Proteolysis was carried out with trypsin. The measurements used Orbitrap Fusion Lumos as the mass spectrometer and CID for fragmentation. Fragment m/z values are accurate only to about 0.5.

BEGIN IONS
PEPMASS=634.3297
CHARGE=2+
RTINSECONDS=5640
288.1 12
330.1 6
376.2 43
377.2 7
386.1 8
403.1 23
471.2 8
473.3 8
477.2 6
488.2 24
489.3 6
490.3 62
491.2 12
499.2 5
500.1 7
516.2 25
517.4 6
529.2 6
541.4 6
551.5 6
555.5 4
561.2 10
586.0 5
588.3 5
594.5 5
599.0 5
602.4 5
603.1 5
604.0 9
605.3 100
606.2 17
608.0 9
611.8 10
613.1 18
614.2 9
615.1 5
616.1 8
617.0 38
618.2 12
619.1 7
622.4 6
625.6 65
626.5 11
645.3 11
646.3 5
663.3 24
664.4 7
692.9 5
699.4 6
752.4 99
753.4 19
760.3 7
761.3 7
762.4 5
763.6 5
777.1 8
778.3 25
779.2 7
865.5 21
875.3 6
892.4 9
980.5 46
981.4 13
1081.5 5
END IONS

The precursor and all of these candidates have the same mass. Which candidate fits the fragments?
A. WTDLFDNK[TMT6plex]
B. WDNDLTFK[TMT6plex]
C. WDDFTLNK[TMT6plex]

A; WTDLFDNK[TMT6plex]. Matches (b and y ions) = 14 for A, 4 for B and 7 for C.

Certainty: 0.99
Peak annotations:
m/z 288.1: b2
m/z 376.2: y1
m/z 377.2: y1+i
m/z 403.1: b3
m/z 473.3: y2-NH3
m/z 488.2: a4
m/z 490.3: y2
m/z 491.2: y2+i
m/z 516.2: b4
m/z 517.4: b4+i
m/z 541.4: y7(2+)
m/z 588.3: y3-NH3
m/z 605.3: y3
m/z 606.2: y3+i
m/z 625.6: precursor-H2O(2+)
m/z 645.3: b5-H2O
m/z 646.3: b5-H2O+i
m/z 663.3: b5
m/z 664.4: b5+i
m/z 752.4: y4
m/z 753.4: y4+i
m/z 760.3: b6-H2O
m/z 778.3: b6
m/z 779.2: b6+i
m/z 865.5: y5
m/z 875.3: b7-NH3
m/z 892.4: b7
m/z 980.5: y6
m/z 981.4: y6+i
m/z 1081.5: y7